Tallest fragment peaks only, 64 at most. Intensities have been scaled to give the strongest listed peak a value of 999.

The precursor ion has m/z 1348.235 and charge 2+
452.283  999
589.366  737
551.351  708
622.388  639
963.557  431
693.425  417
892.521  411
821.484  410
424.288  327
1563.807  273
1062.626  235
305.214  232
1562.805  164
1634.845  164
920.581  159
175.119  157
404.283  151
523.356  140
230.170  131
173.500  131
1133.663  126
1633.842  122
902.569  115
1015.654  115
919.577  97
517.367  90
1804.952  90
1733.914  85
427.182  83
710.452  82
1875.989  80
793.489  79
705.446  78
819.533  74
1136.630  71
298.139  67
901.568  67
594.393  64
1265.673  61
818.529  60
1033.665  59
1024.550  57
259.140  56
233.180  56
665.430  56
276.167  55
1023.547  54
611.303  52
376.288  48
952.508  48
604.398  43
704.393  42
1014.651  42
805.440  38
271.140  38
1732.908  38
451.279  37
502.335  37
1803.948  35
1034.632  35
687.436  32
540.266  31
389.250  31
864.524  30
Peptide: [+304.2071]-FVAAQAAVAPAEELAFTDSLITR
P(correct): 0.99
PTMs: a TMTpro tag on the N-terminus
Formula: C116[13C]7H196N28[15N]2O37
Calculated monoisotopic mass: 2694.4553 Da
From protein: Geranylgeranyl transferase type-2 subunit alpha (Rabggta, Q08602)
Organism: Rattus norvegicus
Precursor neutral mass: 2694.455 Da
Order not fixed by the main ion series: P10-E12
Peaks accounted for:
mz,ion
175.119,y1+
276.167,y2+
389.250,y3+
502.335,y4+
589.366,y5+
704.393,y6+
805.440,y7+
952.508,y8+
1023.547,y9+
1136.630,y10+
1265.673,y11+
1562.805,y14+
1633.842,y15+
1732.908,y16+
1803.948,y17+
452.283,b1+
551.351,b2+
622.388,b3+
693.425,b4+
821.484,b5+
892.521,b6+
963.557,b7+
1062.626,b8+
1133.663,b9+
259.140,y2-NH3+
424.288,a1+
523.356,a2+
594.393,a3+
665.430,a4+
793.489,a5+
864.524,a6+
1034.632,a8+
271.140,internal AAQ
298.139,internal PAE
427.182,internal PAEE
540.266,internal PAEEL
611.303,internal PAEELA
305.214,cleaved tag
1024.550,y9+ M+1
1563.807,y14+ M+1
1634.845,y15+ M+1

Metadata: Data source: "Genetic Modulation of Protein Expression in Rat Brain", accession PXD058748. Species: Rattus norvegicus. The peptides come from proteins digested with trypsin. Fragmentation by HCD; spectra measured on Orbitrap Fusion.